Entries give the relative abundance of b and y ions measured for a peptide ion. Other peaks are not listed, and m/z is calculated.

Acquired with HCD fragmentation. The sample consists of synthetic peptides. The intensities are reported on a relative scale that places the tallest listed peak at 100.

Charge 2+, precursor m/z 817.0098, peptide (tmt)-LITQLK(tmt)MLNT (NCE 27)
234.108 2 y2
343.254 30 b1
456.338 27 b2
557.386 10 b3
578.397 29 b6(2+)
643.917 36 b7(2+)
685.445 14 b4
700.459 92 b8(2+)
757.481 100 b9(2+)
798.529 17 b5
835.491 21 y5
948.575 13 y6
1076.634 10 y7
1155.786 4 b6
1177.681 34 y8
1290.765 30 y9

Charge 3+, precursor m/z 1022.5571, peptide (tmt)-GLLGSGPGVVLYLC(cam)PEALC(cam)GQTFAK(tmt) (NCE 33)
376.276 93 y1
400.276 11 b2
447.313 87 y2
513.360 24 b3
570.381 15 b4
594.381 52 y3
657.413 17 b5
695.429 74 y4
714.435 35 b6
725.882 61 y11(2+)
805.897 13 y12(2+)
823.488 15 y5
868.509 35 b8
880.509 87 y6
967.577 96 b9
1040.540 100 y7
1066.646 91 b10
1153.624 48 y8
1179.730 76 b11
1224.661 24 y9
1342.793 41 b12
1450.756 89 y11
1455.877 39 b13
1615.908 24 b14

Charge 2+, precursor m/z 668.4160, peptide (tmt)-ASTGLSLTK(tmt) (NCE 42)
301.207 85 b1
376.276 100 y1
388.239 52 b2
477.323 70 y2
489.287 29 b3
518.316 7 y8(2+)
546.308 78 b4
590.407 38 y3
659.393 73 b5
677.440 55 y4
746.425 84 b6
790.524 12 y5
847.545 28 y6
859.509 24 b7
948.593 12 y7
960.556 20 b8
1035.625 22 y8

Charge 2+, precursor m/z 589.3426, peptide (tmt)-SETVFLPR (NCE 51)
175.119 61 y1
272.172 32 y2
317.202 18 b1
385.256 7 y3
446.245 50 b2
532.324 4 y4
547.292 100 b3
631.393 4 y5
646.361 45 b4
732.440 5 y6
793.429 8 b5

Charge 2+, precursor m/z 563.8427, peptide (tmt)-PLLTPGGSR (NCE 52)
175.119 65 y1
262.151 8 y2
319.172 7 y3
327.223 8 b1
376.194 6 y4
440.307 100 b2
473.247 46 y5
553.391 44 b3
574.294 6 y6
654.439 11 b4
687.378 6 y7
800.462 3 y8

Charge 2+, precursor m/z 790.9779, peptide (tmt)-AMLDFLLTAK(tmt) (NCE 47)
301.207 68 b1
376.276 28 y1
432.248 44 b2
447.313 16 y2
545.332 14 b3
548.361 17 y3
660.359 100 b4
661.445 4 y4
774.529 3 y5
807.427 28 b5
920.511 14 b6
1033.595 4 b7
1036.624 2 y7

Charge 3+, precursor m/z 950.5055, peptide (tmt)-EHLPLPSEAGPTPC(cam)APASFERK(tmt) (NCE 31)
266.692 9 y2(2+)
359.213 16 b1
376.276 15 y1
496.272 43 b2
532.309 6 y7(2+)
566.814 6 b8(2+)
567.827 5 y8(2+)
602.332 5 b9(2+)
609.356 92 b3
630.843 6 b10(2+)
696.369 42 y10(2+)
706.409 6 b4
729.893 8 b12(2+)
795.419 18 y12(2+)
819.493 41 b5
823.930 19 y13(2+)
858.435 6 b14(2+)
859.448 18 y14(2+)
923.970 5 y15(2+)
942.480 9 b16(2+)
1016.012 57 y17(2+)
1063.610 22 y7
1072.554 9 y18(2+)
1121.080 100 y19(2+)
1132.620 9 b8
1134.647 8 y8
1177.622 9 y20(2+)
1203.657 8 b9
1237.620 6 b21(2+)
1246.152 9 y21(2+)
1260.679 11 b10
1294.677 5 y9
1391.730 23 y10

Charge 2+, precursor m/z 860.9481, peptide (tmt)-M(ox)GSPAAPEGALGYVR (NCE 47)
175.119 100 y1
274.187 14 y2
377.206 12 b1
437.251 6 y3
481.259 1 y9(2+)
494.272 16 y4
521.259 8 b3
607.356 9 y5
678.393 6 y6
689.349 7 b5
735.415 34 y7
760.386 10 b6
864.457 4 y8
961.510 14 y9
1032.547 5 y10
1103.584 2 y11
1200.637 13 y12
1287.669 2 y13
1344.691 6 y14

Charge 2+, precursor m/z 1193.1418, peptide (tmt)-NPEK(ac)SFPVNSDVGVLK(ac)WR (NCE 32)
175.119 16 y1
344.213 100 b1
361.198 8 y2
441.266 4 b2
531.304 7 y3
570.308 22 b3
644.388 8 y4
740.414 26 b4
743.456 2 y5
779.922 1 y13(2+)
800.478 11 y6
827.446 24 b5
899.546 33 y7
974.514 28 b6
1014.573 2 y8
1071.567 2 b7
1101.605 4 y9
1170.636 4 b8
1215.648 6 y10
1284.679 1 b9
1411.769 23 y12
1486.738 5 b11
1558.838 3 y13
1585.806 1 b12
1645.870 3 y14

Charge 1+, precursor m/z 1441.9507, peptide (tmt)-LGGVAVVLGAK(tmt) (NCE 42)
343.254 18 b1
376.276 15 y1
400.276 15 b2
447.313 7 y2
457.297 48 b3
504.334 16 y3
556.366 68 b4
617.418 10 y4
627.403 100 b5
716.487 6 y5
726.471 49 b6
815.555 2 y6
825.540 13 b7
886.592 1 y7
938.624 3 b8
995.645 2 b9

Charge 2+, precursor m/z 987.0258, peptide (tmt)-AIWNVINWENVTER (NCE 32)
175.119 43 y1
301.207 96 b1
304.162 5 y2
405.209 11 y3
414.291 100 b2
504.278 6 y4
600.371 32 b3
618.321 31 y5
714.414 45 b4
747.363 10 y6
813.482 45 b5
926.566 30 b6
933.442 13 y7
1040.609 20 b7
1047.485 25 y8
1160.569 27 y9
1226.688 5 b8
1259.638 12 y10
1355.731 8 b9
1373.681 21 y11
1469.774 3 b10
1559.760 29 y12
1568.842 3 b11
1672.844 11 y13
1798.932 3 b13

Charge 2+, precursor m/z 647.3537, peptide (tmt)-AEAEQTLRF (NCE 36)
166.086 23 y1
301.207 37 b1
322.187 9 y2
430.250 51 b2
435.271 12 y3
501.287 56 b3
536.319 7 y4
564.814 13 b8(2+)
630.330 100 b4
664.378 24 y5
758.388 61 b5
793.420 8 y6
859.436 38 b6
864.457 14 y7
972.520 26 b7
993.500 39 y8

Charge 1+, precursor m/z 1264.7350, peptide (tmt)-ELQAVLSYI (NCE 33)
295.165 2 y2
359.213 24 b1
472.297 25 b2
600.355 56 b3
671.393 95 b4
770.461 100 b5
883.545 53 b6
970.577 30 b7
1133.640 5 b8